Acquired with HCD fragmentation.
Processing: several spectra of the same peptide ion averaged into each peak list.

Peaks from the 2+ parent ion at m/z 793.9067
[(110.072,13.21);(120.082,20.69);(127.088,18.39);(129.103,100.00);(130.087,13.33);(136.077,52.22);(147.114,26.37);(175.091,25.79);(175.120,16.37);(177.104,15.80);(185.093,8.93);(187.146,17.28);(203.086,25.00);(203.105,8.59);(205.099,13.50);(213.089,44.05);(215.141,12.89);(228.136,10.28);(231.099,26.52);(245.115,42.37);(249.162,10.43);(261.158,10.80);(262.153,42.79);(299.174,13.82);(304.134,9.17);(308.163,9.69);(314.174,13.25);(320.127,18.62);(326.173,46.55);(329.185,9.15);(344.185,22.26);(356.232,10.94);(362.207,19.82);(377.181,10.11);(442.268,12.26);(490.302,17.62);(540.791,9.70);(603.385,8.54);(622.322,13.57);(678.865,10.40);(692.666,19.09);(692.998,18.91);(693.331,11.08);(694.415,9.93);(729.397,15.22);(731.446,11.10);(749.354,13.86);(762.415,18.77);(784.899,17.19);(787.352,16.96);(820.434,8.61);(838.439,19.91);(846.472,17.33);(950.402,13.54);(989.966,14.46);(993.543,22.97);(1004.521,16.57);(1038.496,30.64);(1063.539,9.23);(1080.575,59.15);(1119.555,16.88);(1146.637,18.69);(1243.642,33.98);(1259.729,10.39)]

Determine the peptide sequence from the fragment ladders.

The precursor is at m/z 793.9067, its charge is 2+, and its neutral mass is 1585.799 Da.

Beginning at water plus a proton (19.018), read the y ions from the C-terminus:
y1 147.114: +128.096 = K
y2 261.158: +114.044 = N
y3 362.207: +101.049 = T
y4 490.302: +128.095 = K
y5 603.385: +113.083 = L/I
y6 731.446: +128.061 = Q
y7 846.472: +115.026 = D
y8 993.543: +147.071 = F
y9 1080.575: +87.032 = S
y10 1243.642: +163.067 = Y
What is left from the last y ion to MH+: 343.16 = a gap (residues unknown)

b series, read from the N-terminus, beginning at a proton (1.007):
b2 231.099: +230.092 = perhaps E + T, or M + V (order unknown)
b3 344.185: +113.086 = L/I

So far the sequence reads [230.092]LYSFDQLKTNK, with masses in place of the unread parts. Each L may be isoleucine.

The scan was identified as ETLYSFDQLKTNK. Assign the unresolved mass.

ET accounts for the 230.092 gap (calc. 230.090).
Its calculated mass is 1585.799 Da, and the precursor gives 1585.799.

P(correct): 99%
Peak annotations:
y1: 147.11
y2: 261.16
y3: 362.21
y4: 490.30
y5: 603.39
y6: 731.45
y7: 846.47
y8: 993.54
y9: 1080.58
y9 2+: 540.79
y10: 1243.64
y10 2+: 622.32
y11 2+: 678.87
y12 2+: 729.40
b2: 231.10
b3: 344.19
y1-H2O: 129.10
y1-NH3: 130.09
y9-NH3: 1063.54
b2-H2O: 213.09
b3-H2O: 326.17
a2: 203.11
precursor-H2O 2+: 784.90
internal TL-CO: 187.15
internal TL: 215.14
Imm-F: 120.08
Imm-Y: 136.08